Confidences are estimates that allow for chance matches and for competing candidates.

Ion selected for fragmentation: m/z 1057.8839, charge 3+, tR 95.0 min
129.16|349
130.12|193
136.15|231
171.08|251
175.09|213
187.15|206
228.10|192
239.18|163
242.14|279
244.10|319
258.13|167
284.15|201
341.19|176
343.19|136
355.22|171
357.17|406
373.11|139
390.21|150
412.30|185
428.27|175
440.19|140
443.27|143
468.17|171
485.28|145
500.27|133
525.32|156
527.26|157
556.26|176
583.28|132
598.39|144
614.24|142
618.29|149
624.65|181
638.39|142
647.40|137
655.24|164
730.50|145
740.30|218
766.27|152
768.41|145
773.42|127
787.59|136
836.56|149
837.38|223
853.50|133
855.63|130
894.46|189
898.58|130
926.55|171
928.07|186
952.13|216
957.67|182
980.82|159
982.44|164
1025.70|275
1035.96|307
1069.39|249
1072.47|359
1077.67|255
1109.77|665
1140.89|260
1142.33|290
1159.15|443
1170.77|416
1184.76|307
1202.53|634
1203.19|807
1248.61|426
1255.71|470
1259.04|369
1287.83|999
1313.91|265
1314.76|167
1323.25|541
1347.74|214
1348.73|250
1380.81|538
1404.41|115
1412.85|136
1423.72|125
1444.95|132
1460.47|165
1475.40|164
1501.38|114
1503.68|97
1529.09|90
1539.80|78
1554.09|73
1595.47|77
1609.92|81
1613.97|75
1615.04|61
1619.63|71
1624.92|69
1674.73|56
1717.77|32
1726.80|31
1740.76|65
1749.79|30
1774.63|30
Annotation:
y1-H2O	129.16
b2	171.08
y2-NH3	258.13
b3	284.15
y3-NH3	357.17
b4	412.30
b5	527.26
b6	598.39
y5	618.29
b7-NH3	638.39
b7	655.24
y20+++ or a8	740.30
b8	768.41
y21+++	773.42
y14++	787.59
b9-H2O or y15++	837.38
b9	855.63
y16++	894.46
a10	926.55
y17++	952.13
y20++	1109.77
y21++	1159.15
y22++	1202.53
y11	1248.61
y23++	1259.04
y24++	1287.83
y25++	1323.25
y12	1347.74
y26++	1380.81
y27++	1444.95
y28++	1501.38
Top candidate: VALQDAGLSVSDIDDVILVGGQTRMPM[Oxidation]VQK [good, 95%]
Modified residues: oxidation on M27
Error: -0.5 ppm
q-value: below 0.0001
Residues the ladder does not order: V1-A2, S11-I13, D15-V16, G20-M25, P26-K30

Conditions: Protease used: trypsin. MS instrument: Orbitrap Fusion | fragmentation: HCD. Expect fragment mass errors of up to 0.5 m/z.